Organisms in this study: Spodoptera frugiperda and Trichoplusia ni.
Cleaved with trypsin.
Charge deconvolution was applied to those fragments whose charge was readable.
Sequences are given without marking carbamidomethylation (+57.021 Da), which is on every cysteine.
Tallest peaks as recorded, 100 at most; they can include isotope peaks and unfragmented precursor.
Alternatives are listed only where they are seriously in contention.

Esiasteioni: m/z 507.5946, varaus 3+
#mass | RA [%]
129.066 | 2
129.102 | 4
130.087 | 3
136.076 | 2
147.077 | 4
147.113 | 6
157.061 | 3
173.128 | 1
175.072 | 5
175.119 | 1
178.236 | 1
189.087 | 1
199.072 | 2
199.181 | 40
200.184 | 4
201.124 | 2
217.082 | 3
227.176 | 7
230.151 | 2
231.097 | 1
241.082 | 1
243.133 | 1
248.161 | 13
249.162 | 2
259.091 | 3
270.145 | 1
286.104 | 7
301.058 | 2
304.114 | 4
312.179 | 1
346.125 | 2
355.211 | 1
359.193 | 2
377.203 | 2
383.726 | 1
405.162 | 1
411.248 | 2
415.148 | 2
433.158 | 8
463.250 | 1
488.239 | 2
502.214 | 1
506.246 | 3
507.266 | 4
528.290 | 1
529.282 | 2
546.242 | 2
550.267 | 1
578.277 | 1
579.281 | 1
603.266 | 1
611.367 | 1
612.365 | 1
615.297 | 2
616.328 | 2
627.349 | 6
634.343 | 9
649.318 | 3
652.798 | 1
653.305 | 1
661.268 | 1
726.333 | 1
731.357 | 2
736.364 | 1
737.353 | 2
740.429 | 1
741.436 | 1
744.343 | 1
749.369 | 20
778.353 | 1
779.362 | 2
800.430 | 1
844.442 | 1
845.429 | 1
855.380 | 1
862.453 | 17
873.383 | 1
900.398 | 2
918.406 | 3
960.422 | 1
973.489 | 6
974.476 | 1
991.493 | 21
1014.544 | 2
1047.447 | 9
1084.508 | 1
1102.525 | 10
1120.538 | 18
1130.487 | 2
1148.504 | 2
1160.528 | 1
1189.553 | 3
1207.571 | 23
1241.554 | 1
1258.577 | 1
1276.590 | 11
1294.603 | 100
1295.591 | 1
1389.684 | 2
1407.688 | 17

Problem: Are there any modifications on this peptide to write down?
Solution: No reportable modification.

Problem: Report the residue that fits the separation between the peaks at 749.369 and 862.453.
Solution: The gap equals 113.084 and corresponds to leucine or isoleucine (L/I), which has a residue mass of 113.084.

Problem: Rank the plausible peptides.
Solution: LISSEEIDKEETK [99%]

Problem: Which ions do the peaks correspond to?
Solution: 1294.60 -> y11 | 199.18 -> a2 | 1207.57 -> y10 | 991.49 -> y8 | 749.37 -> y6 | 1120.54 -> y9 | 1407.69 -> y12 | 862.45 -> y7 | 248.16 -> y2 | 1276.59 -> y11-H2O | 1102.53 -> y9-H2O | 634.34 -> y5 | 433.16 -> SSEE internal | 227.18 -> b2 | 286.10 -> SSE-H2O internal | 973.49 -> y8-H2O | 147.11 -> y1 | 175.07 -> SS internal | 129.10 -> y1-H2O | 147.08 -> SS-CO internal | 200.18 -> a2 isotope | 304.11 -> SSE internal | 259.09 -> EE internal | 130.09 -> y1-NH3 | 157.06 -> SS-H2O internal | 1189.55 -> y10-H2O | 217.08 -> SE internal | 377.20 -> y3 | 346.13 -> SEE internal | 359.19 -> y3-H2O | 731.36 -> y6-H2O | 1389.68 -> y12-H2O | 249.16 -> y2 isotope | 199.07 -> SE-H2O internal | 616.33 -> y5-H2O | 230.15 -> y2-H2O | 488.24 -> y4-H2O | 201.12 -> IS internal | 502.21 -> DKEE internal | 241.08 -> EE-H2O internal | 974.48 -> y8-NH3 | 189.09 -> SE-CO internal | 173.13 -> IS-CO internal | 844.44 -> y7-H2O | 845.43 -> y7-NH3 | 243.13 -> EI internal | 231.10 -> ET internal

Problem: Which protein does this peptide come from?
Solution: Signal recognition particle subunit SRP68 (LOC113492041, A0A7E5VA10, Trichoplusia ni), residues 13 to 25.

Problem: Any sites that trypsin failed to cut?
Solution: Uncut after K9; total 1.